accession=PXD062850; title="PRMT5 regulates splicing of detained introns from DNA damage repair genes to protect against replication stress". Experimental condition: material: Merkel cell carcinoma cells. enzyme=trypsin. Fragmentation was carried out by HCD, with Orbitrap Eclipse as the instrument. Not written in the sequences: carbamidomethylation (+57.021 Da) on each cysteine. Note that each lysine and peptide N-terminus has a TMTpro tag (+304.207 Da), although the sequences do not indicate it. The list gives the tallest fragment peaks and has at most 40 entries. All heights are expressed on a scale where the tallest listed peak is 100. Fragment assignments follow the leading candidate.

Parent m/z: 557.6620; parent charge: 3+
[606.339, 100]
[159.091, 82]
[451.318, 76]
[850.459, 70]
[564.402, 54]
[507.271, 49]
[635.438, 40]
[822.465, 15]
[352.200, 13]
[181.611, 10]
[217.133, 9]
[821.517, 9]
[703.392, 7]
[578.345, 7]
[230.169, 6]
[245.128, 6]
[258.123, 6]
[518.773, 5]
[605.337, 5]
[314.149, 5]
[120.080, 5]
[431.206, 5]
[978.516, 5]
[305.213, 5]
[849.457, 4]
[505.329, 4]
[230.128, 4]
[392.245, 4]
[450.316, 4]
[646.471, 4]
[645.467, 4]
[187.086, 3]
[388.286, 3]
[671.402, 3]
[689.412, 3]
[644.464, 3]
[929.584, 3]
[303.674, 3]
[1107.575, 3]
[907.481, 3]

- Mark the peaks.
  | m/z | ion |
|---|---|
| 451.318 | y1 |
| 564.402 | y2 |
| 635.438 | y3 |
| 821.517 | y4 |
| 392.245 | b1 |
| 507.271 | b2 |
| 606.339 | b3 |
| 703.392 | b4 |
| 850.459 | b5 |
| 1107.575 | b7 |
| 578.345 | a3 |
| 822.465 | a5 |
| 217.133 | internal PF-CO |
| 230.128 | internal WA-CO |
| 245.128 | internal PF |
| 258.123 | internal WA |
| 431.206 | internal PFW |
| 120.080 | imm. F |
| 159.091 | imm. W |
| 305.213 | tag ion |

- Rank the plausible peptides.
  {"SDVPFWAIK": "99%"}